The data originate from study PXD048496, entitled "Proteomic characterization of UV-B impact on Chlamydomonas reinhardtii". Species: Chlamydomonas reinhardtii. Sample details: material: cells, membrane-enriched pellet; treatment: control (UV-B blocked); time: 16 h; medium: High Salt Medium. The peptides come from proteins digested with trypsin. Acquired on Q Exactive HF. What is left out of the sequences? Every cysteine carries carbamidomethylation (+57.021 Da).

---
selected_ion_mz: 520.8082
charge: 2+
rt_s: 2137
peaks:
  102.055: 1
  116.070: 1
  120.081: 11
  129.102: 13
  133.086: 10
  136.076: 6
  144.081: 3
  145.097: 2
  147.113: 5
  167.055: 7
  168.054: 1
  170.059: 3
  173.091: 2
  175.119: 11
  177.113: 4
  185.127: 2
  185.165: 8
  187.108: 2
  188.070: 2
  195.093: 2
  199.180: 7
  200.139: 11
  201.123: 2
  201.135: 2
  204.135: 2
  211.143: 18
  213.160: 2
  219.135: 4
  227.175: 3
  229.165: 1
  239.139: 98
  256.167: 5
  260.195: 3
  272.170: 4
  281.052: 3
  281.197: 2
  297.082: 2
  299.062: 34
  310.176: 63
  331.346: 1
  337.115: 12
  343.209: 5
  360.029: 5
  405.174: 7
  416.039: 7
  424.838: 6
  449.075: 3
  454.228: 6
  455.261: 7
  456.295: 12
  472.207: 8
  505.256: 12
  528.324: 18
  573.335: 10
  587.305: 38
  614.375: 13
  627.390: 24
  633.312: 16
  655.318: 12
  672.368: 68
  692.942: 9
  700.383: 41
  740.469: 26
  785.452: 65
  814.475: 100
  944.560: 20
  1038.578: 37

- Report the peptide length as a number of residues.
  It contains 10 residues.

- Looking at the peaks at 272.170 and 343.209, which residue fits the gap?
  The gap equals 71.039 and corresponds to alanine (A), which has a residue mass of 71.037.

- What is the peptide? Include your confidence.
  GVVLSELAPR (99%)

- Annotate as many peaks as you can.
  102.055  imm(E)
129.102  a2
175.119  y1
256.167  b3
272.170  y2
343.209  y3
456.295  y4
672.368  y6
785.452  y7

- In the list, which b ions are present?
  b3.